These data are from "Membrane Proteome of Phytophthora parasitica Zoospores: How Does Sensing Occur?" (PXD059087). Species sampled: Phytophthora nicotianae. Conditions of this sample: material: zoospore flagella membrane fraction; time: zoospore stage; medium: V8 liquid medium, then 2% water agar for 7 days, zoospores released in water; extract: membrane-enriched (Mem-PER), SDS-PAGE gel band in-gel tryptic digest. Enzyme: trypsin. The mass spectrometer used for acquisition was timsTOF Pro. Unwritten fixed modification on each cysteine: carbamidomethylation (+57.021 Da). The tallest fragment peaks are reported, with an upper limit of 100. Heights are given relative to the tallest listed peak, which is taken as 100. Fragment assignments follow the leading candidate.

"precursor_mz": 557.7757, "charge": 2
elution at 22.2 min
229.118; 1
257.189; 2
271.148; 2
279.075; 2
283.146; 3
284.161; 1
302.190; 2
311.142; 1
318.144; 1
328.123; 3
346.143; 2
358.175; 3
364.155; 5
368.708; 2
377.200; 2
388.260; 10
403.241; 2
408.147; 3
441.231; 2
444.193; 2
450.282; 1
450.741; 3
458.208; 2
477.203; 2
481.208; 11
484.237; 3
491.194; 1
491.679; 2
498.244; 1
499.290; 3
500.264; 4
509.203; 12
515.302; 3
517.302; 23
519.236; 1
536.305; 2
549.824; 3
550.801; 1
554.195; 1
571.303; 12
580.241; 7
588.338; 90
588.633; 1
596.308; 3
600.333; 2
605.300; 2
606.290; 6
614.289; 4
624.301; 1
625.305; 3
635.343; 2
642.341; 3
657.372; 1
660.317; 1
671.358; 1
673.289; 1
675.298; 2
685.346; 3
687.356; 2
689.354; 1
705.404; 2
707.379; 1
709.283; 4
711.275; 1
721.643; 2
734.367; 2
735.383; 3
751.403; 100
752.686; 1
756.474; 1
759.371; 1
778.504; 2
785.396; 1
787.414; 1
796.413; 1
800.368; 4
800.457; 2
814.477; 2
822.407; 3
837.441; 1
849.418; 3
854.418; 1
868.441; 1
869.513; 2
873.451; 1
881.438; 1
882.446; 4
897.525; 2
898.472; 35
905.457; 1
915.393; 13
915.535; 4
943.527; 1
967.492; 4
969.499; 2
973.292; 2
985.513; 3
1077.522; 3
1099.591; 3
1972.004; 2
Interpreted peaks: 751.403 (y6), 588.338 (y5), 898.472 (y7), 517.302 (y4), 571.303 (y5-NH3), 509.203 (b4-H2O), 388.260 (y3), 580.241 (b5-H2O), 364.155 (b3), 709.283 (b6-H2O), 967.492 (y8-H2O), 985.513 (y8), 283.146 (FY-CO internal), 499.290 (y4-H2O), 346.143 (b3-H2O), 441.231 (y7-NH3++), 734.367 (y6-NH3), 881.438 (y7-NH3), 311.142 (FY internal)
Peptide call: ESFYAELQK (99%)
Modifications: none
Monoisotopic mass: 1113.5342 Da
Precursor error: +2.3 ppm
Neutral mass: 1113.537 Da